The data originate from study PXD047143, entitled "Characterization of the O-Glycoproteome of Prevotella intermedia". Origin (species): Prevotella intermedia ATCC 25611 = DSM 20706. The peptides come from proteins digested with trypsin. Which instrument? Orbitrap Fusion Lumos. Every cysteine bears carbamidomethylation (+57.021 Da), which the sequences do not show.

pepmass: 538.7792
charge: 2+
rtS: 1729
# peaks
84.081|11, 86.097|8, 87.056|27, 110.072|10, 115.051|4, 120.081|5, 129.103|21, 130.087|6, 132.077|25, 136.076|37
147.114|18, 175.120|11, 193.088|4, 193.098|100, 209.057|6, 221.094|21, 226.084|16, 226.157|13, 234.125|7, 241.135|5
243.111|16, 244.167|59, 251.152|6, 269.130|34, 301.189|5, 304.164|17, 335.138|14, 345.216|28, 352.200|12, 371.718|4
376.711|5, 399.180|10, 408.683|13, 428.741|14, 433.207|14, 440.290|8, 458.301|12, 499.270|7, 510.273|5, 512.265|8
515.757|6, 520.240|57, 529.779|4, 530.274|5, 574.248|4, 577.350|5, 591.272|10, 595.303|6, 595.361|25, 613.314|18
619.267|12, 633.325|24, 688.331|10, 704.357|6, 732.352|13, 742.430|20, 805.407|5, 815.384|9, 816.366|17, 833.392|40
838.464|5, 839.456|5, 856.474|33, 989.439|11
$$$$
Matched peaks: {"y(1) +K": 147.11, "y(2) +P": 244.17, "y(3) +T": 345.22, "y(4) +L": 458.30, "y(5) +H": 595.36, "y(6) +F": 742.43, "y(6)(2+)": 371.72, "y(7) +N": 856.47, "y(7)(2+)": 428.74, "y(8)(2+) +Y": 510.27, "b(2) +GY": 221.09, "b(3) +N": 335.14, "b(5) +FH": 619.27, "b(6) +L": 732.35, "y(1)-H2O": 129.10, "y(1)-NH3": 130.09, "y(2)-H2O": 226.16, "y(4)-H2O": 440.29, "y(5)-H2O": 577.35, "y(7)-H2O": 838.46, "b(7)-H2O": 815.38, "b(7)-NH3": 816.37, "a(2)": 193.10, "a(5)": 591.27, "a(6)": 704.36, "parent-H2O(2+)": 529.78, "parent-NH3(2+)": 530.27, "internal-HL": 251.15, "internal-HLT": 352.20, "internal-NFH": 399.18, "internal-FHLT": 499.27, "internal-NFHL": 512.27, "imm K-NH3": 84.08, "imm L/I": 86.10, "imm N": 87.06, "imm H": 110.07, "imm F": 120.08, "imm Y": 136.08}
Call: GYNFHLTPK
Probability: 0.99
Could also be: n/a
Elemental formula: C51H73N13O13 | Theoretical neutral mass: 1075.5451 Da | Explained intensity: 63% | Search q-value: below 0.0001